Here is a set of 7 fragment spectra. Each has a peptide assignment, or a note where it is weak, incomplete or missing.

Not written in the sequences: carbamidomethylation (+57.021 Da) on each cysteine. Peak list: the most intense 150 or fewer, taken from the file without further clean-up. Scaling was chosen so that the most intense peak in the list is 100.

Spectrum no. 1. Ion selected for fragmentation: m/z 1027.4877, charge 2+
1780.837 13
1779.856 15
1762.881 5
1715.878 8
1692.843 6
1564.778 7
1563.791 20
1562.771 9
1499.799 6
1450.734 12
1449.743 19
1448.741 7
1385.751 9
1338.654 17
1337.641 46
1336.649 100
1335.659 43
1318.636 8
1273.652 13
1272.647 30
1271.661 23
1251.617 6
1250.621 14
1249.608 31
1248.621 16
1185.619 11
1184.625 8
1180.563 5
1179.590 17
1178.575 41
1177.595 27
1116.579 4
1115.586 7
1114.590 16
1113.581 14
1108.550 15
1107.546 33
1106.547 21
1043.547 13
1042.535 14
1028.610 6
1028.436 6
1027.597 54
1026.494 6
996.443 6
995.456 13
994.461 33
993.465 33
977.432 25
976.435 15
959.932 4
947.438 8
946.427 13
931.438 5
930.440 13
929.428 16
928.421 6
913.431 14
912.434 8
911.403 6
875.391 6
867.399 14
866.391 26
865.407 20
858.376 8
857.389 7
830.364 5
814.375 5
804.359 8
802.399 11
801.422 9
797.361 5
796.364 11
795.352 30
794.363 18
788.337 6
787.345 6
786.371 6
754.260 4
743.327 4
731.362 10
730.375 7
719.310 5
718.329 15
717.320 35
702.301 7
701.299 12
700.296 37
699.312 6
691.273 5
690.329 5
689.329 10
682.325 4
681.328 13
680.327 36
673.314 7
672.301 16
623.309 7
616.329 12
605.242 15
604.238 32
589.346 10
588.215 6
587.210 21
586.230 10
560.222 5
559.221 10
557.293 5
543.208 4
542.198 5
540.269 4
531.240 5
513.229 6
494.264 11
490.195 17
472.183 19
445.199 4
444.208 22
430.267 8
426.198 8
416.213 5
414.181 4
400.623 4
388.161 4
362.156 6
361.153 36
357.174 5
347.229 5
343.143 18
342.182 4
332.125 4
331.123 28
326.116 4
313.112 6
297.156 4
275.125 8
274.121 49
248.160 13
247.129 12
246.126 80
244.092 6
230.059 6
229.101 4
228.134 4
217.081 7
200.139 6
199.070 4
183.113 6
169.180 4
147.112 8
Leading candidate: no peptide assigned

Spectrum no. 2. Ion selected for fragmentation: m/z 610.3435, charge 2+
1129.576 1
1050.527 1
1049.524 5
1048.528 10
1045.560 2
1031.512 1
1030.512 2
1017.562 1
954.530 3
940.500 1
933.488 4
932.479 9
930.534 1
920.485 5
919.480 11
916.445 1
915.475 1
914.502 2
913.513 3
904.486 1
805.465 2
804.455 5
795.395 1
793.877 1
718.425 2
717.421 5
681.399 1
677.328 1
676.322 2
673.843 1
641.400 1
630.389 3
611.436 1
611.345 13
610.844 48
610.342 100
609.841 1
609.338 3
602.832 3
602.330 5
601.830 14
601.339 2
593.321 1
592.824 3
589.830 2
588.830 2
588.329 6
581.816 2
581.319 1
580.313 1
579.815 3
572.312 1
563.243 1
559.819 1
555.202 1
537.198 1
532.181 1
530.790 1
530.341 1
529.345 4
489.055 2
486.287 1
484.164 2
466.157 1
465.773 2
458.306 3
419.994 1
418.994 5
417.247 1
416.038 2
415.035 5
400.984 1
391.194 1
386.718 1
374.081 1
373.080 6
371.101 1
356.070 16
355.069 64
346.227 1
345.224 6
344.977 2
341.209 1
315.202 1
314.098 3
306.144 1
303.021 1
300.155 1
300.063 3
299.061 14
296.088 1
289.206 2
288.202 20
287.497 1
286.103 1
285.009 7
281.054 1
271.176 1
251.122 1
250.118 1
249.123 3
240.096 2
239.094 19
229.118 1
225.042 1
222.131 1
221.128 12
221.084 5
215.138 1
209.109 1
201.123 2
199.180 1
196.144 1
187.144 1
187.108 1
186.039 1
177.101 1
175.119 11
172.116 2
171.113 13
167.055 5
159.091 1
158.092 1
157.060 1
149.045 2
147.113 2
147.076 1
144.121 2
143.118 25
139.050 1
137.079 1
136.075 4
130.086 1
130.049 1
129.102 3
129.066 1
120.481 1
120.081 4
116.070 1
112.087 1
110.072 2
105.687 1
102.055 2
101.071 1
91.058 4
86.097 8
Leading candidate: [+42.0106]-KESLFREIR (prob. 70%); alternatively anything else (prob. 30%)
Peak assignments: imm L/I 86.097 | imm E 102.055 | imm R-NH3 112.087 | imm F 120.081 | a1 143.118 | a1+i 144.121 | y1-NH3 158.092 | b1 171.113 | b1+i 172.116 | y1 175.119 | y2-NH3 271.176 | y2 288.202 | y2+i 289.206 | b2 300.155 | y3 417.247 | prec-H2O²⁺ 601.339 | prec-NH3²⁺ 601.830 | prec-NH3²⁺+i 602.330 | prec-NH3²⁺+2i 602.832 | prec²⁺ 610.342 | prec²⁺+i 610.844 | prec²⁺+2i 611.345 | a7 904.486 | b7 932.479 | b7+i 933.488 | a8 1017.562 | b8 1045.560

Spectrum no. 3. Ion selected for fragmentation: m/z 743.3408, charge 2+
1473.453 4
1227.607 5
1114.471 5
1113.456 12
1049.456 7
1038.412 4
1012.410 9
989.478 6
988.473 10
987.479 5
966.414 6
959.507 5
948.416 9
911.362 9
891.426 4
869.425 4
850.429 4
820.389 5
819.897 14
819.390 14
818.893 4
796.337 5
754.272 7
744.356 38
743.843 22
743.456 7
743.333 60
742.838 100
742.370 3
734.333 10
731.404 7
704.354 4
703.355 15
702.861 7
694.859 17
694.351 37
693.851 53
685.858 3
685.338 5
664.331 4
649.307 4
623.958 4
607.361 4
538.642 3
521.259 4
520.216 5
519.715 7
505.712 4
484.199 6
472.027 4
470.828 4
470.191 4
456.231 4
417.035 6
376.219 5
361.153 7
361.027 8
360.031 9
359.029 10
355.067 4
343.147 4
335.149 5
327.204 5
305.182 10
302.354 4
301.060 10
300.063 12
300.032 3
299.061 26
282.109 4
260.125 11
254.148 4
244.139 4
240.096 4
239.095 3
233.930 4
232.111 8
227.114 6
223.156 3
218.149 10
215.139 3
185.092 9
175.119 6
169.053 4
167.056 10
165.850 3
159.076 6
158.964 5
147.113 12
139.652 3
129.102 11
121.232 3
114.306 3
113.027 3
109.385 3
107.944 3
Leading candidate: unassigned

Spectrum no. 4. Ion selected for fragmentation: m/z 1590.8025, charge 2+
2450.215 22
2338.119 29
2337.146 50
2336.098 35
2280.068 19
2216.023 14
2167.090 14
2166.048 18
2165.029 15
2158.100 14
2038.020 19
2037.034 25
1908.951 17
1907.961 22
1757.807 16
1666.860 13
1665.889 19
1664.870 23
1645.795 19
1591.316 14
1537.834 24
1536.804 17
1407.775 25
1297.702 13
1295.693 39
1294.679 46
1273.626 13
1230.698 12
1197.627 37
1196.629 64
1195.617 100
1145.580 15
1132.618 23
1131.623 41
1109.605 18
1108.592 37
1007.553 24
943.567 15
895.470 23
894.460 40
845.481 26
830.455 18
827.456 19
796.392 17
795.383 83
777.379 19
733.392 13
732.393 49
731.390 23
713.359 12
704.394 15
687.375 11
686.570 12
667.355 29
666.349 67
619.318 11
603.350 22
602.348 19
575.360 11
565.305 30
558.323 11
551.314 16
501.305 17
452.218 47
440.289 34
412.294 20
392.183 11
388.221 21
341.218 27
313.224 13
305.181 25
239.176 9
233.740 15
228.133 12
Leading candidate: GLGLVYELGNEQDQQELVSTLVETLM[+15.9949]TGK (prob. 99%)
Peak assignments: b3 228.133 | y3 305.181 | a4 313.224 | b4 341.218 | y4-CH4SO 388.221 | internal VYE 392.183 | a5 412.294 | b5 440.289 | y4 452.218 | y5-CH4SO 501.305 | y5 565.305 | a6 575.360 | y6-CH4SO 602.348 | b6 603.350 | y6 666.349 | y6+i 667.355 | a7 704.394 | y7-CH4SO 731.390 | b7 732.393 | b7+i 733.392 | y7-H2O 777.379 | y7 795.383 | y7+i 796.392 | b8-H2O 827.456 | y8-CH4SO 830.455 | b8 845.481 | y8 894.460 | y8+i 895.470 | y9 1007.553 | y10 1108.592 | y10+i 1109.605 | y11-CH4SO 1131.623 | y11-CH4SO+i 1132.618 | b11 1145.580 | y11 1195.617 | y11+i 1196.629 | y11+2i 1197.627 | y12-CH4SO 1230.698 | b12 1273.626 | y12 1294.679 | y12+i 1295.693 | y13 1407.775 | y14 1536.804 | y15 1664.870 | y15+i 1665.889 | y17 1907.961 | y17+i 1908.951 | y19 2165.029 | y19+i 2166.048 | y21 2336.098

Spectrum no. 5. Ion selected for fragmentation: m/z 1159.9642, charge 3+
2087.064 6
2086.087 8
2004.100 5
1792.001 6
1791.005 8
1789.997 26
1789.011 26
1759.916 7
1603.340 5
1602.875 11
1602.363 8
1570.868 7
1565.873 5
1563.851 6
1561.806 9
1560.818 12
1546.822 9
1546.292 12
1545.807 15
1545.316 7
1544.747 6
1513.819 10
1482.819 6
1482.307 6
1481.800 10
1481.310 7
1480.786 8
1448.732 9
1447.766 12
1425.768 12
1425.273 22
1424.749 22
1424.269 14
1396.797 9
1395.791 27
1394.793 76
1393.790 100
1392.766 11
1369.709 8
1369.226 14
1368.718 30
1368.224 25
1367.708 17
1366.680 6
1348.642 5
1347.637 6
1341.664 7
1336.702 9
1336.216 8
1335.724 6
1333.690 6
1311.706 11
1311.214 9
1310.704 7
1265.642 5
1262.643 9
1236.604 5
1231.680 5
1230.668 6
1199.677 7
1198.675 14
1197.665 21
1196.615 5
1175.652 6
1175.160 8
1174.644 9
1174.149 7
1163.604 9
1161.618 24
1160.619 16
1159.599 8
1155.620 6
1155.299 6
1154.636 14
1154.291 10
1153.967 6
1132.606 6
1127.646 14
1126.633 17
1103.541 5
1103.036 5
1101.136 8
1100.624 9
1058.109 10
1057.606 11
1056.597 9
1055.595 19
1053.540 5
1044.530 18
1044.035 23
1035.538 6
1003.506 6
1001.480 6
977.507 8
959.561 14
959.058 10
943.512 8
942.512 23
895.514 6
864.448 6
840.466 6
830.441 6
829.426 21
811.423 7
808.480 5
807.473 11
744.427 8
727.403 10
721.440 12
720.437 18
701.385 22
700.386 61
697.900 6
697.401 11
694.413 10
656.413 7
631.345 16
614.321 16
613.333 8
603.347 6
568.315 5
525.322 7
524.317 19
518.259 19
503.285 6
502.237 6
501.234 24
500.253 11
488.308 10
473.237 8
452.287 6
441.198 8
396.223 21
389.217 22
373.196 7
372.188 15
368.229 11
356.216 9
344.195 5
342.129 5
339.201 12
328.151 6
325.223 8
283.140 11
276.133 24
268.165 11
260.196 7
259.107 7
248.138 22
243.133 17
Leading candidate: QFLELLNCLM[+15.9949]SPVKPQGIPVAALLEPDEVLK (prob. 99%)
Peak assignments: internal LE 243.133 | a2 248.138 | b2-NH3 259.107 | y2 260.196 | internal GIP 268.165 | b2 276.133 | internal PQG 283.140 | internal PVK 325.223 | internal PVAA 339.201 | internal EPD 342.129 | internal LEL 356.216 | b3-NH3 372.188 | b3-NH3+i 373.196 | b3 389.217 | internal PQGI 396.223 | internal PDEV 441.198 | internal PVAAL 452.287 | y4 488.308 | b4-H2O 500.253 | b4-NH3 501.234 | b4-NH3+i 502.237 | internal FLEL 503.285 | b4 518.259 | a5 603.347 | b5-H2O 613.333 | b5-NH3 614.321 | b5 631.345 | y13²⁺ 697.401 | y13²⁺+i 697.900 | y6 700.386 | y6+i 701.385 | b6-NH3 727.403 | b6 744.427 | y7-H2O 811.423 | y7 829.426 | y7+i 830.441 | b7-H2O 840.466 | y8 942.512 | y8+i 943.512 | y18²⁺ 959.058 | y18²⁺+i 959.561 | b17-H2O²⁺ 977.507 | b8-NH3 1001.480 | y9 1055.595 | y9+i 1056.597 | y9+2i 1057.606 | y21²⁺ 1100.624 | y21²⁺+i 1101.136 | y10 1126.633 | y10+i 1127.646 | b20-NH3²⁺ 1132.606 | prec-H2O³⁺ 1153.967 | prec-H2O³⁺+i 1154.291 | prec-H2O³⁺+2i 1154.636 | y22²⁺ 1174.149 | y22²⁺+i 1174.644 | y22²⁺+2i 1175.160 | y22²⁺+3i 1175.652 | y11 1197.665 | y11+i 1198.675 | y11+2i 1199.677 | y24²⁺ 1310.704 | y24²⁺+i 1311.214 | y24²⁺+2i 1311.706 | y25-CH4SO²⁺ 1335.724 | y25-CH4SO²⁺+i 1336.216 | y25-CH4SO²⁺+2i 1336.702 | b11-H2O 1347.637 | b11-H2O+i 1348.642 | y25²⁺ 1367.708 | y25²⁺+i 1368.224 | y25²⁺+2i 1368.718 | y25²⁺+3i 1369.226 | y13 1393.790 | y13+i 1394.793 | y13+2i 1395.791 | y13+3i 1396.797 | y26²⁺ 1424.269 | y26²⁺+i 1424.749 | y26²⁺+2i 1425.273 | y26²⁺+3i 1425.768 | b13-NH3 1544.747 | y28²⁺ 1545.316 | y28²⁺+i 1545.807 | y28²⁺+2i 1546.292 | y17 1789.011 | y17+i 1789.997 | y17+2i 1791.005 | y17+3i 1792.001

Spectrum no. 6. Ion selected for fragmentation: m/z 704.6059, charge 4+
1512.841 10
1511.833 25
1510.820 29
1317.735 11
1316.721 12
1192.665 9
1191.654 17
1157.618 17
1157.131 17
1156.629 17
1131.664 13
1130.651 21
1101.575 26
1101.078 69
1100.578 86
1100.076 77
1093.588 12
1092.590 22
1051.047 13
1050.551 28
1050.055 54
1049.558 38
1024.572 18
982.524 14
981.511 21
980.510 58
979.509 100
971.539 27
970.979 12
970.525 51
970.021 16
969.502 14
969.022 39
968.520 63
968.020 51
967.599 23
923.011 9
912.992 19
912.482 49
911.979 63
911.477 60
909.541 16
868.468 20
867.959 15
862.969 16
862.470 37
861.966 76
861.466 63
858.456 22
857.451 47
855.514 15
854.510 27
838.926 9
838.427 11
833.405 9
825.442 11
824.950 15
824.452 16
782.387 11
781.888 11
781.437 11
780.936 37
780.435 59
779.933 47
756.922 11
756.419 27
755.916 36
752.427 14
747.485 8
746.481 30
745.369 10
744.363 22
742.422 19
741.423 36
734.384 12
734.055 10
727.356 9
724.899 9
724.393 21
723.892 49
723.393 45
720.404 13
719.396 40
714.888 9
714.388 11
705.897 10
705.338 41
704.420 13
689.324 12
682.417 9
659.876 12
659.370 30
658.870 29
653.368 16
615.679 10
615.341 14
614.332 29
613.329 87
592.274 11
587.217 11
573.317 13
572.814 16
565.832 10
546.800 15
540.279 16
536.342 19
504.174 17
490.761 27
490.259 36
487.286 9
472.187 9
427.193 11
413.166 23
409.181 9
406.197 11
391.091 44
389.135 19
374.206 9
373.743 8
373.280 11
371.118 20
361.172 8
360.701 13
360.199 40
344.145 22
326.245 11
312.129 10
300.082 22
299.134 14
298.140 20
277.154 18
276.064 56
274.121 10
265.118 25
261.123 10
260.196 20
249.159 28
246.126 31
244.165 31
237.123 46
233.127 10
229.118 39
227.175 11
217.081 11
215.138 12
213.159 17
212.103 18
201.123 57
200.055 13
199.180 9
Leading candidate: LDDCITYISSHPNFKDYPIYLLK (prob. 99%)
Peak assignments: a2 201.123 | b2 229.118 | y2 260.196 | internal SSH 312.129 | b3 344.145 | y3 373.280 | y6²⁺ 373.743 | internal YPI 374.206 | internal DDC 391.091 | internal SSHP 409.181 | internal PIYL 487.286 | b4 504.174 | y4 536.342 | y6 746.481 | y6+i 747.485 | y12²⁺ 755.916 | y12²⁺+i 756.419 | y12²⁺+2i 756.922 | y13²⁺ 824.452 | y13²⁺+i 824.950 | y13²⁺+2i 825.442 | y14²⁺ 867.959 | y14²⁺+i 868.468 | y7 909.541 | y15²⁺ 911.477 | y15²⁺+i 911.979 | y15²⁺+2i 912.482 | y15²⁺+3i 912.992 | y16²⁺ 968.020 | y16²⁺+i 968.520 | y16²⁺+2i 969.022 | y8 1024.572 | y17²⁺ 1049.558 | y17²⁺+i 1050.055 | y17²⁺+2i 1050.551 | y17²⁺+3i 1051.047 | y18²⁺ 1100.076 | y18²⁺+i 1100.578 | y18²⁺+2i 1101.078 | y18²⁺+3i 1101.575 | y19²⁺ 1156.629 | y19²⁺+i 1157.131 | y19²⁺+2i 1157.618 | y12 1510.820 | y12+i 1511.833 | y12+2i 1512.841

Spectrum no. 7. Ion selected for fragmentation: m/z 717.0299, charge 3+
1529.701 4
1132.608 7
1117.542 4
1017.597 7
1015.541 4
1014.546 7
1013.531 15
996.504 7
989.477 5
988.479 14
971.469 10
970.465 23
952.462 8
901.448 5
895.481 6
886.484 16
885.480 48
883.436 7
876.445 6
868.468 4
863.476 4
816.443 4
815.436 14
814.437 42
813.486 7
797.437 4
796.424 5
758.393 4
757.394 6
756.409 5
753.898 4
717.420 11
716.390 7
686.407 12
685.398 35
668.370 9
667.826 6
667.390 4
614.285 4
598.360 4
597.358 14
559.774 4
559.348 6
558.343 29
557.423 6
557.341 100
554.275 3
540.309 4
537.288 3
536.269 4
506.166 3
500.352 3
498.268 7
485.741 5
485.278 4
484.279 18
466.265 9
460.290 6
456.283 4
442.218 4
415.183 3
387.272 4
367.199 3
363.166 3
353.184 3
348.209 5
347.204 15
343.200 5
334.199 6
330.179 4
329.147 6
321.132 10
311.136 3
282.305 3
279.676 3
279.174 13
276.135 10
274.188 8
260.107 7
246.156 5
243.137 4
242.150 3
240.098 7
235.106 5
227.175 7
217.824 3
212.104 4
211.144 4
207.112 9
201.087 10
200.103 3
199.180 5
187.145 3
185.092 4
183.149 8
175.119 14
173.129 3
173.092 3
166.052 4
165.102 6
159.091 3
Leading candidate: LPSSVLCGSSFQAEQPITAR as its M+1 isotope (prob. 99%)
Peak assignments: y3-H2O²⁺ 165.102 | internal TA 173.092 | y1 175.119 | a2 183.149 | internal PS 185.092 | internal QA 200.103 | internal AE 201.087 | internal SF-CO 207.112 | b2 211.144 | internal SF 235.106 | y2 246.156 | internal FQ 276.135 | y5²⁺ 279.174 | y5²⁺+i 279.676 | internal QAE-H2O 311.136 | internal QAE 329.147 | y3-NH3 330.179 | y6-H2O²⁺ 334.199 | y6²⁺ 343.200 | y3 347.204 | y3+i 348.209 | internal SFQ 363.166 | b4-H2O 367.199 | a5 456.283 | y4 460.290 | b5-H2O 466.265 | b5 484.279 | b5+i 485.278 | y9-H2O²⁺ 498.268 | y5-NH3 540.309 | y5 557.341 | y5+i 558.343 | y5+2i 559.348 | b6 597.358 | b6+i 598.360 | y6-H2O 667.390 | y6-NH3 668.370 | y6 685.398 | y6+i 686.407 | b7 757.394 | b7+i 758.393 | b9-H2O 883.436 | y8 885.480 | y8+i 886.484 | b9 901.448 | b10-H2O 970.465 | b10-H2O+i 971.469 | b10 988.479 | b10+i 989.477 | y9-NH3 996.504 | y9 1013.531 | y9+i 1014.546 | y9+2i 1015.541 | b11-H2O 1117.542

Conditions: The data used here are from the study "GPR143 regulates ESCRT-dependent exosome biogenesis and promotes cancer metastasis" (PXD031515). Sample from Homo sapiens. Tandem mass spectra were obtained on Q Exactive.